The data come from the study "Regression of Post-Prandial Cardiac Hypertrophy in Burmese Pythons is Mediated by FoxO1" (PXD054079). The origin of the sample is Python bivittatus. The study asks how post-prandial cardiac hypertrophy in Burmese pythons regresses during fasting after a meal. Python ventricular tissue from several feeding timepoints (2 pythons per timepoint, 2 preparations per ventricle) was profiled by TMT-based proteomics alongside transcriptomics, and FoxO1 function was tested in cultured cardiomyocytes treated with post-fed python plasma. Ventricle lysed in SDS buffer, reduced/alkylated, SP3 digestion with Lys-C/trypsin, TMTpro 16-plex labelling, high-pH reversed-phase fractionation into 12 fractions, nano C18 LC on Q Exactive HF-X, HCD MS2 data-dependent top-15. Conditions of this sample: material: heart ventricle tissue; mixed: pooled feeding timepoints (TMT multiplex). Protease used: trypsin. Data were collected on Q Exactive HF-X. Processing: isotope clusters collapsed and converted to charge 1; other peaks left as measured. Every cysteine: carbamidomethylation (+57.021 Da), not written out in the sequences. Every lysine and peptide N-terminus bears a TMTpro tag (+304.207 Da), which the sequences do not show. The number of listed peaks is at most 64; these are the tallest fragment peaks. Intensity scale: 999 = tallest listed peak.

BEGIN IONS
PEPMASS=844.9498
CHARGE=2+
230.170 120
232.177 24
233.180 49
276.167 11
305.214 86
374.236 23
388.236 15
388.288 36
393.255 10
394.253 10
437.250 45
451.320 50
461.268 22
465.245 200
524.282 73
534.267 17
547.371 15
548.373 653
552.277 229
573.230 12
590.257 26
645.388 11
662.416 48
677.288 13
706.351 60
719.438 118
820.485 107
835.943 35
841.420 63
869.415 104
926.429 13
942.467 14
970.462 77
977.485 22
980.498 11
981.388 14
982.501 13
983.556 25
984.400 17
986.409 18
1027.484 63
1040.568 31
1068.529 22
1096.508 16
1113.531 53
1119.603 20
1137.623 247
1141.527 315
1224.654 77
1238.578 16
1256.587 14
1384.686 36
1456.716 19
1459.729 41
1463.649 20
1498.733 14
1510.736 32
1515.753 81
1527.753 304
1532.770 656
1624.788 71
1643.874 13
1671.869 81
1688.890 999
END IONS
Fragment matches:
* 305.214 = tag ion
* 437.250 = a1
* 451.320 = y1
* 465.245 = b1
* 524.282 = a2
* 534.267 = b2-H2O
* 548.373 = y2
* 552.277 = b2
* 590.257 = int. PGYTGN
* 645.388 = y3-NH3
* 662.416 = y3
* 706.351 = b4
* 719.438 = y4
* 820.485 = y5
* 835.943 = prec-H2O(2+)
* 841.420 = a5
* 869.415 = b5
* 942.467 = a6
* 970.462 = b6
* 983.556 = y6
* 1027.484 = b7
* 1040.568 = y7
* 1113.531 = a8
* 1119.603 = y8-H2O
* 1137.623 = y8
* 1141.527 = b8
* 1224.654 = y9
* 1238.578 = b9
* 1688.890 = prec
Putative peptide: CSPGYTGNPK (prob. 0.99)
Elemental formula: C61[13C]14H119N15[15N]4O22S | Monoisotopic mass: 1687.8849 Da | Mass error: +0.1 ppm | Backbone bonds with an ion: 9 of 9 | Protein: Laminin subunit alpha-2 (LAMA2, A0A9F5ICV6)